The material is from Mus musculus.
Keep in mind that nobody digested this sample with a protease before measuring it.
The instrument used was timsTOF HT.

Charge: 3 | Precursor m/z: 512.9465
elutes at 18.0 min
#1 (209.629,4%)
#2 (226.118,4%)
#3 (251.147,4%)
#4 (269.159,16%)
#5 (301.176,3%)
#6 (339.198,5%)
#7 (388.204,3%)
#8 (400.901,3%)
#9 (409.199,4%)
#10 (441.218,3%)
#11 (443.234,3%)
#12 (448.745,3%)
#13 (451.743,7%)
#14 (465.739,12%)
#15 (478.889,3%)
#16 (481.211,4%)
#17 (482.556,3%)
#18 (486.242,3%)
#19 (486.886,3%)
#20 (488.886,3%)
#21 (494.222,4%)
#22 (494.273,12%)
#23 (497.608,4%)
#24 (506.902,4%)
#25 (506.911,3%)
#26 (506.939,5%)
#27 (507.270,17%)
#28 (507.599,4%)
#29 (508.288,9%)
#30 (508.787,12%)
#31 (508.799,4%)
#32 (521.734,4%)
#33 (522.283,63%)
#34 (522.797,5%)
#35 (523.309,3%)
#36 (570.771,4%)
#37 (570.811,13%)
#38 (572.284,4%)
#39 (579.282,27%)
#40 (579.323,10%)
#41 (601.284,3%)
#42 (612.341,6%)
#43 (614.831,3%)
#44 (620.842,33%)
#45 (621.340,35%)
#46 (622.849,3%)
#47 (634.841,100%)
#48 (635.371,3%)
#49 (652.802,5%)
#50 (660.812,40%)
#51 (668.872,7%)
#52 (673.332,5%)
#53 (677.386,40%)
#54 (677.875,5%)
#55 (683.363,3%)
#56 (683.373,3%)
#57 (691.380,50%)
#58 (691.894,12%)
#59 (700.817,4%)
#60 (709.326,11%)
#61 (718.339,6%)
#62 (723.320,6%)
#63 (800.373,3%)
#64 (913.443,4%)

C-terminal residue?
H = histidine.

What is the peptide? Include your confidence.
RSASRDSGLLPQIH
How sure: 0.99

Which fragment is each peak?
b12++ (634.841), b10++ (522.283), b13++ (691.380), prec-NH3+++ (507.270), y2 (269.159), b11++ (570.811), y4 (494.273), b9++ (465.739), b6 (673.332), prec-H2O+++ (506.939), int(PQ) (226.118), b9-NH3 (913.443), b8++ (409.199), b8-NH3 (800.373)

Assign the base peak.
m/z 634.841: b12++, the first 12 residues (RSASRDSGLLPQ), charge 2+.

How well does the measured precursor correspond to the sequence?
The mass error is +0.5 ppm, as the calculated m/z is 512.9462.